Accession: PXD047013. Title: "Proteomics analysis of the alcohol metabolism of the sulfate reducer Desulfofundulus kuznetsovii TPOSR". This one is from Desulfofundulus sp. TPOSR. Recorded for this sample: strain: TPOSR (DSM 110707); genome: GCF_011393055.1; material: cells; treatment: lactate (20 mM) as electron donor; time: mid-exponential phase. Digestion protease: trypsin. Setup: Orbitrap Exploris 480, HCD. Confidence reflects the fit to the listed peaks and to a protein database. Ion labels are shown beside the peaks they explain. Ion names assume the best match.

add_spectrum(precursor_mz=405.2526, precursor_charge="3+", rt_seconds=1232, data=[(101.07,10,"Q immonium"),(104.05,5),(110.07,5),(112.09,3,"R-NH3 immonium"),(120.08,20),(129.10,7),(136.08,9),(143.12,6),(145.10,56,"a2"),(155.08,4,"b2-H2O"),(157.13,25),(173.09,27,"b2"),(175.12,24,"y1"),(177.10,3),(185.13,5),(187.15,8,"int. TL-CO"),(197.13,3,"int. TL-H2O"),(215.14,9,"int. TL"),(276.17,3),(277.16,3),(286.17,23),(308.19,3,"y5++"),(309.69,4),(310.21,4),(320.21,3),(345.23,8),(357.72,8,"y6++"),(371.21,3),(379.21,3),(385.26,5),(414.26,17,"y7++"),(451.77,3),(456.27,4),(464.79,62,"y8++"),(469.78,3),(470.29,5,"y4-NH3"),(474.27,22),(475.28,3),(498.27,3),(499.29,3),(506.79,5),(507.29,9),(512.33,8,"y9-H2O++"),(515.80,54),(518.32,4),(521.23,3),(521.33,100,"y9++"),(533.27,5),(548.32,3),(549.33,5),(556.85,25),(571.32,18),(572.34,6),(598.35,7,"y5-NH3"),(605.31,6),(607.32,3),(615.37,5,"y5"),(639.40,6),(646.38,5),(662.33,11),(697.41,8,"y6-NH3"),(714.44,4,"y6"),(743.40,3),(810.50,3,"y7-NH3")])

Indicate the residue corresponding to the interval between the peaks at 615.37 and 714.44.
That is a gap of 99.07, so it matches valine (V) (residue mass 99.07).

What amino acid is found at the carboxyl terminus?
That is arginine (R).

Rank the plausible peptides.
{"ATLTLVQVGRR": 0.99}
Another precursor seems to contribute: FKEAGLPEGLR/3 at m/z 406.23, with y3 345.23, y4 474.27, b5 533.27, y5 571.32